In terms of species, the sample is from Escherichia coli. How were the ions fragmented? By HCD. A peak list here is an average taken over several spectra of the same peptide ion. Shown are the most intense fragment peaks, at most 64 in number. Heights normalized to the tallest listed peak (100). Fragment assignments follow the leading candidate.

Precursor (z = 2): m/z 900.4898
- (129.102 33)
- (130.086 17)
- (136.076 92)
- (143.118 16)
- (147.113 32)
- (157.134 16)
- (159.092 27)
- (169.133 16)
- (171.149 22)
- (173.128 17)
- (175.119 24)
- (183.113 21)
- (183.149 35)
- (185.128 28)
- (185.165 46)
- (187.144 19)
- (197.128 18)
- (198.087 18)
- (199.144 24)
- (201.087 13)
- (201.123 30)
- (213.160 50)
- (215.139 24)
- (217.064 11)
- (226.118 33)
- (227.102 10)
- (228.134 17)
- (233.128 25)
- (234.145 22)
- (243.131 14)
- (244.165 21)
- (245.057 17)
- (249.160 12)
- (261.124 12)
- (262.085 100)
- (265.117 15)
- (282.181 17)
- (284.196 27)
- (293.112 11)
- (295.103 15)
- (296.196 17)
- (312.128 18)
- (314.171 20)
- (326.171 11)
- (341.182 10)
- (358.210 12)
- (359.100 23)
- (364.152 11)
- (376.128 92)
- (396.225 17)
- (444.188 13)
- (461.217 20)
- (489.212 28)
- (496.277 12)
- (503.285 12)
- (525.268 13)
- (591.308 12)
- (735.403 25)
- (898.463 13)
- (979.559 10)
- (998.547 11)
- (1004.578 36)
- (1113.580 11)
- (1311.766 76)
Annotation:
147.11 → y1 +K
234.15 → y2 +S
496.28 → y4 +YV
1004.58 → y9
1311.77 → y12 +PPI
262.09 → b2 +M[Oxidation]N
376.13 → b3 +N
489.21 → b4 +I
129.10 → y1-H2O
130.09 → y1-NH3
198.09 → b2-CH4SO
245.06 → b2-NH3
312.13 → b3-CH4SO
359.10 → b3-NH3
461.22 → a4
284.20 → int(LGI)
396.23 → int(PQLG)
136.08 → immonium Y
Sequence: M[Oxidation]NNIPPIPQLGIYVSK
P(correct): 90%
Alternative assignments: none close
Mods: oxidation on M1
Theoretical neutral mass: 1798.9651 Da
Matched intensity: 44%
Cleavages seen: 7 of 15